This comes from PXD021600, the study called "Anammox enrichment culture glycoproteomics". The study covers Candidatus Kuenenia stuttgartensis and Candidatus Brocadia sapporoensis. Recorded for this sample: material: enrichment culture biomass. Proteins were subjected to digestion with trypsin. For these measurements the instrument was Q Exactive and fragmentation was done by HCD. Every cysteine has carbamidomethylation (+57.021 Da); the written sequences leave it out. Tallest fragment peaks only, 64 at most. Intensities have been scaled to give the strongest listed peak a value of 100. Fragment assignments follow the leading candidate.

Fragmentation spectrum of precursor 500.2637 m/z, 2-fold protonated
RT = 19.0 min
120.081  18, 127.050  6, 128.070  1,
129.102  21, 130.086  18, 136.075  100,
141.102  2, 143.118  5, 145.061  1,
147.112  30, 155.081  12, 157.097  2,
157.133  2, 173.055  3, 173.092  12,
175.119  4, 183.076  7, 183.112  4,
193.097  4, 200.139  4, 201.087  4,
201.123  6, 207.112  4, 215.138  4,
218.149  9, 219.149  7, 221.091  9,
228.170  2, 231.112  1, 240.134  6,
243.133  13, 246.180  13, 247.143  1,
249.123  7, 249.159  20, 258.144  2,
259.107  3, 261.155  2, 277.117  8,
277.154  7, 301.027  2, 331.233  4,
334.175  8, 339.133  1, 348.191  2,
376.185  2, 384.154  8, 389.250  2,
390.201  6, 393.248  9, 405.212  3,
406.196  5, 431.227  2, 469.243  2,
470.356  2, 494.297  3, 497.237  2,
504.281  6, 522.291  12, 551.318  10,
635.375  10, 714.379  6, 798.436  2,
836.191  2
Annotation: 147.11 -> y1, 218.15 -> y2, 331.23 -> y3, 494.30 -> y4, 551.32 -> y5, 714.38 -> y6, 173.06 -> b2, 129.10 -> y1-H2O, 130.09 -> y1-NH3, 200.14 -> y2-H2O, 201.12 -> y2-NH3, 145.06 -> a2, 258.14 -> a3, 334.18 -> LYG internal, 348.19 -> YLA internal, 384.15 -> YGY internal, 405.21 -> GYLA internal, 497.24 -> LYGY internal, 136.08 -> imm. Y
Peptide call: GDLYGYLAK (good, 90%)
Mods: none
Formula: C47H70N10O14
Bonds covered: 7 of 8
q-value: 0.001
From protein: Tetratricopeptide repeat protein (KsCSTR_17640, Q1Q269)
Position in protein: 154-162
Organism: Kuenenia stuttgartiensis
Stretches of unproven order: G1-D2
Apparently also in the isolation window: EAYIEFVK (2+, m/z 499.76): 201.09 -> b2, 246.18 -> y2, 393.25 -> y3, 522.29 -> y4, 635.38 -> y5, 798.44 -> y6